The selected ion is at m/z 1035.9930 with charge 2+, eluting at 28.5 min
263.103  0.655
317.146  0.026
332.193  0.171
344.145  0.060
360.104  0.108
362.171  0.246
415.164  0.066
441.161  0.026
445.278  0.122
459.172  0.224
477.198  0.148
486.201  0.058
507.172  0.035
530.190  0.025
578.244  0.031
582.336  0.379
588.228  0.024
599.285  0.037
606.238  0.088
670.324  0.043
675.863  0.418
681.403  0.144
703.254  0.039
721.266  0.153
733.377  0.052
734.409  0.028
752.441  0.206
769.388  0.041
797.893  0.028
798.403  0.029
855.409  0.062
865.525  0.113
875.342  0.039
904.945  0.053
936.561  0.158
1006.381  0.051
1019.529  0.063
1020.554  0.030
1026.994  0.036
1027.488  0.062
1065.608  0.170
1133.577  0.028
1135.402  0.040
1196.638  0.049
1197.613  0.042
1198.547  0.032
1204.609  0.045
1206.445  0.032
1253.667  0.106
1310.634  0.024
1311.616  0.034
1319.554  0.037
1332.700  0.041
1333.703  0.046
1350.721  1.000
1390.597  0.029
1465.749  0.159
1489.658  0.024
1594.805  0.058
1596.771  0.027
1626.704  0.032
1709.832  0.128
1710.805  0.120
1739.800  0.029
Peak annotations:
332.193  y3
445.278  y4
582.336  y5
681.403  y6
752.441  y7
865.525  y8
936.561  y9
1065.608  y10
1196.638  y11
1253.667  y12
1350.721  y13
675.863  y13²⁺
1465.749  y14
733.377  y14²⁺
797.893  y15²⁺
855.409  y16²⁺
904.945  y17²⁺
263.103  b2
362.171  b3
477.198  b4
606.238  b5
721.266  b6
875.342  b8
1006.381  b9
1319.554  b12
1489.658  b14
1626.704  b15
1739.800  b16
1332.700  y13-H2O
1333.703  y13-NH3
588.228  b5-H2O
703.254  b6-H2O
578.244  a5
1026.994  parent-H2O²⁺
1027.488  parent-NH3²⁺
344.145  int. VDE
360.104  int. DED
415.164  int. PGME
459.172  int. VDED
486.201  int. PGMEA
599.285  int. PGMEAL
First choice: DFVDEDPGMEALAVHINAK [99%]
Mods: none
Formula: C90H139N23O31S
Calculated monoisotopic mass: 2069.9728 Da
Mass error: -0.7 ppm
Explained intensity: 85%
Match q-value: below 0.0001
Source protein: exoribonuclease II (MXAN_0024, Q1DGB6)
Organism: Myxococcus xanthus
Neutral mass: 2069.971 Da

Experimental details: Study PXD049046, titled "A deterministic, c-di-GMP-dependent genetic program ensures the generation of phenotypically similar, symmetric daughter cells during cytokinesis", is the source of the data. Derived from Myxococcus xanthus. The study asks how the diguanylate cyclase DmxA is recruited to the cell division site in Myxococcus xanthus and how its cytokinesis-timed c-di-GMP burst yields phenotypically similar daughter cells. Proximity labelling with miniTurbo-tagged baits (DmxA, FtsK) versus an sfGFP-miniTurbo control was used in cephalexin-treated cells to find divisome partners. Conditions of this sample: material: cells; treatment: biotin 100 µM and cephalexin 35 µg/ml; time: 4 h; medium: 1% CTT liquid medium; extract: streptavidin enrichment of biotinylated proteins, on-bead tryptic digest. Proteins were cut into peptides with trypsin. Run on Orbitrap Exploris 480, fragmented with HCD.